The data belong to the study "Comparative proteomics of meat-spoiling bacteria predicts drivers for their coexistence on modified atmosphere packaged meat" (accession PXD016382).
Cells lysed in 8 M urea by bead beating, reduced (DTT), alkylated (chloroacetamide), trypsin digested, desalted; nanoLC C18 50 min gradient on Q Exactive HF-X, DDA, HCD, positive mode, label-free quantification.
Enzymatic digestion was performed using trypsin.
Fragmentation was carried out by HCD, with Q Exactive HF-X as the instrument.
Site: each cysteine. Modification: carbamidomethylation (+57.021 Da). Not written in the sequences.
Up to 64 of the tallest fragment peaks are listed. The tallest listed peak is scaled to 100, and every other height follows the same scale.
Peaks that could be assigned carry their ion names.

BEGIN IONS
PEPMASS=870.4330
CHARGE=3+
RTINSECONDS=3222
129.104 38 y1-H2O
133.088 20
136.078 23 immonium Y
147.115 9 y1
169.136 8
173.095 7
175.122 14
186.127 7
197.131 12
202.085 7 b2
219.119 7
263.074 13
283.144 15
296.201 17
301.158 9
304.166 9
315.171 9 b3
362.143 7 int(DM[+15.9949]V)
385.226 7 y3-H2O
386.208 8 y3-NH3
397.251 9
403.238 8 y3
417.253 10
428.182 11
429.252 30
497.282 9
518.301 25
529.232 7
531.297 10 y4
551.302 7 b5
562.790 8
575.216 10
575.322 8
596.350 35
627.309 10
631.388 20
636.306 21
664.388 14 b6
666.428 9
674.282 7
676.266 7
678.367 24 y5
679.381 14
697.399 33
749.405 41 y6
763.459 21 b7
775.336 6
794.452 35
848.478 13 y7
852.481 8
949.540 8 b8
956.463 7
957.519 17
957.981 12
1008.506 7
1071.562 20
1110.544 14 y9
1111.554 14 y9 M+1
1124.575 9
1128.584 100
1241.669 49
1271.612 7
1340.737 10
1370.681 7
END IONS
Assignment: SNLVHLVWNDGTYDM[+15.9949]VAFQQQK
Conf.: confident
Chemical formula: C116H173N31O36S
Theoretical neutral mass: 2608.2380 Da
Mass error: +15.0 ppm
Matched intensity: 28%
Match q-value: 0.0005
Measured neutral mass: 2608.277 Da
Probable co-eluting peptide: DGKPVVTPSQDM[+15.9949]VLGNYYLTLER/3 at m/z 871.12, with y1 175.122, b3 301.158, y2 304.166, y3 417.253, b5 497.282, y4 518.301, b6 596.350, y5 631.388, b7 697.399, b8 794.452, y7 957.519, y8 1071.562, b11 1124.575, y9 1128.584, y10 1241.669, b12 1271.612, y11 1340.737, b13 1370.681